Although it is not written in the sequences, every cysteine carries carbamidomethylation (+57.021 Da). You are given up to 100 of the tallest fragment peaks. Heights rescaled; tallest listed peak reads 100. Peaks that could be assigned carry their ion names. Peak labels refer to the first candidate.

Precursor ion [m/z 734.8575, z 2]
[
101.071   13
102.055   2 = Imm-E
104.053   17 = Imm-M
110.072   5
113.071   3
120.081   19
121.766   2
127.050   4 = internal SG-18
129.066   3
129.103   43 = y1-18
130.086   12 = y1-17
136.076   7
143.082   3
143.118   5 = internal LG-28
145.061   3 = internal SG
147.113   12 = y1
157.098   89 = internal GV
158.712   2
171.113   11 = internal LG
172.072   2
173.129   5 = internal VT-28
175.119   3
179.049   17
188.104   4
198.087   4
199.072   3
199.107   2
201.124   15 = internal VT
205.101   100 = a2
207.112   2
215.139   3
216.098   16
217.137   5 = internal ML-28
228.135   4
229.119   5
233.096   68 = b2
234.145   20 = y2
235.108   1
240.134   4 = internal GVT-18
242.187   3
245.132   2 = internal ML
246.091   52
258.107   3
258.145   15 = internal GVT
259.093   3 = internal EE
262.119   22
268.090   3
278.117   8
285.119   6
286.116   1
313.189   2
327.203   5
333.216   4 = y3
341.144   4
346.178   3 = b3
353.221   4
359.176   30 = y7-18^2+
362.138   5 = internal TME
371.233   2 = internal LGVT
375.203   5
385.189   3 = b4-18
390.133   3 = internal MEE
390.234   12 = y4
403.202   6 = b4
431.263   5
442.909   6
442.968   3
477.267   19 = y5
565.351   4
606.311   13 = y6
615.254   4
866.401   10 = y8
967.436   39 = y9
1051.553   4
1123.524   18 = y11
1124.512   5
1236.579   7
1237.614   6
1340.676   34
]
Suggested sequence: TMLGVTMEESGVSK (99%)
Matched intensity: 65%
Bond coverage: 11 of 13
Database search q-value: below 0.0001
Order not fixed by the main ion series: T1-M2, M7-E8

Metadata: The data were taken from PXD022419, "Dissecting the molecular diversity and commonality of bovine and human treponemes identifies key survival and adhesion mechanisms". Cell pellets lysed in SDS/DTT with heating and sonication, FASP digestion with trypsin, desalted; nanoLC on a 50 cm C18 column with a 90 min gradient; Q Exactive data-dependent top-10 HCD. Sample details: material: cell pellet. Enzymatic digestion was performed using trypsin. Measured on Q Exactive.